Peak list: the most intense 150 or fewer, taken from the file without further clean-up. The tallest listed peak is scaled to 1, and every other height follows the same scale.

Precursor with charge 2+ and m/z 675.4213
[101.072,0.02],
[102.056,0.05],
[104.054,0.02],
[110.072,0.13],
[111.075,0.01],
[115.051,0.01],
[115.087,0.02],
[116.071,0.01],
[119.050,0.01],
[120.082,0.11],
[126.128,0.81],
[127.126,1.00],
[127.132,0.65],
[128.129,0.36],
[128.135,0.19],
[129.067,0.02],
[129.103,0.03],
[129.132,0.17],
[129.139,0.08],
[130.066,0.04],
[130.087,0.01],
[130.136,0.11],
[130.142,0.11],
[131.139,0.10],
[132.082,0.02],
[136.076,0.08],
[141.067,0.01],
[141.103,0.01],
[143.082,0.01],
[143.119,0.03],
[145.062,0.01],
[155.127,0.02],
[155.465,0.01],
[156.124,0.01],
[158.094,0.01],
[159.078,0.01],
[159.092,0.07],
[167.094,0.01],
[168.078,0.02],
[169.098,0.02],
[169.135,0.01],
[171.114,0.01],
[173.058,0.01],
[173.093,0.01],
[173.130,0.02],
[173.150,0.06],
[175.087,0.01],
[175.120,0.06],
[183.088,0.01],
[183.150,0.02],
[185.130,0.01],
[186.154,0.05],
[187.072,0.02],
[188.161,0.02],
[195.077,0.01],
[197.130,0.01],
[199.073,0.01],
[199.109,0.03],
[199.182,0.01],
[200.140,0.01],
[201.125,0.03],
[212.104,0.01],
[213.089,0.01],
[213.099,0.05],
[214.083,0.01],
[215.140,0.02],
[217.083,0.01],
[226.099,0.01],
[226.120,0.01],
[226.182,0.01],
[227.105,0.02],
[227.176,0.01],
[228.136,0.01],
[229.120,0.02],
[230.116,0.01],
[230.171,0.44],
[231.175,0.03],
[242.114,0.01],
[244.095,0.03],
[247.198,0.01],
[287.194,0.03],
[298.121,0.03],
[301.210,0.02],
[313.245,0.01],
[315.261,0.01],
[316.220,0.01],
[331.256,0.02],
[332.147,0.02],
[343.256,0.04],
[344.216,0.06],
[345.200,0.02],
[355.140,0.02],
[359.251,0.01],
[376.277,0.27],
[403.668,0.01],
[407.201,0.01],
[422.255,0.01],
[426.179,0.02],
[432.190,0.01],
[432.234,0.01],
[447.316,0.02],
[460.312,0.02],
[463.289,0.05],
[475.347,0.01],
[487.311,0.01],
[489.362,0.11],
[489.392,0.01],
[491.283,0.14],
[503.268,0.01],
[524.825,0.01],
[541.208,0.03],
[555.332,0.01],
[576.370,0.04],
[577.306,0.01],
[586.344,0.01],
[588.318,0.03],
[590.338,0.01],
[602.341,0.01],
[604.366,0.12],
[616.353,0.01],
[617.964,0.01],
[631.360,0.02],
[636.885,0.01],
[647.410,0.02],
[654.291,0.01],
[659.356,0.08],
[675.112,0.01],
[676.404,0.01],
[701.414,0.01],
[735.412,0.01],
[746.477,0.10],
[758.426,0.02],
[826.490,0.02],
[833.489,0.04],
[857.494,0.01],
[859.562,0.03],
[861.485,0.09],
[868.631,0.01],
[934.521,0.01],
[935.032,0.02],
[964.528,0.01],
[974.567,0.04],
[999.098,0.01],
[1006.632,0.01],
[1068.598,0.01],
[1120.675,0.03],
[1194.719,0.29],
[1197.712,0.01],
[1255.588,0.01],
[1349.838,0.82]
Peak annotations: 376.277 is y1; 489.362 is y2; 746.477 is y4; 859.562 is y5; 1006.632 is y6; 287.194 is b1; 344.216 is b2; 491.283 is b3; 604.366 is b4; 861.485 is b6; 974.567 is b7; 359.251 is y1-NH3; 316.220 is a2; 463.289 is a3; 576.370 is a4; 833.489 is a6; 1349.838 is precursor; 120.082 is immonium F; 159.092 is immonium W; 230.171 is whole tag; 126.128 is reporter ion; 127.126 is reporter ion; 127.132 is reporter ion; 128.129 is reporter ion; 128.135 is reporter ion; 129.132 is reporter ion; 129.139 is reporter ion; 130.136 is reporter ion; 130.142 is reporter ion; 131.139 is reporter ion; 231.175 is whole tag 13C
Leading candidate: (+229.16)-GGFIAWLK(+229.16), probability 0.98
Modified residues: a TMT 6/10/11-plex tag on the N-terminus and a TMT 6/10/11-plex tag on K8
Elemental formula: C61[13C]8H106N12[15N]2O13
Monoisotopic mass: 1348.8273 Da
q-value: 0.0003
Protein: Ribonuclease E (cafA2, Q0K8K8)
Protein positions: 571-578
Precursor neutral mass: 1348.828 Da
Specificity: one end was not made by the enzyme

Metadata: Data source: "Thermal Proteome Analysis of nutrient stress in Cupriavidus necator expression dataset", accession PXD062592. The sample material stems from Cupriavidus necator H16. Sample conditions: strain: H16; material: cells. Proteins were digested with trypsin. For these measurements the instrument was Q Exactive. Multiply charged fragments may be listed at their singly charged m/z, since the data were charge-deconvoluted.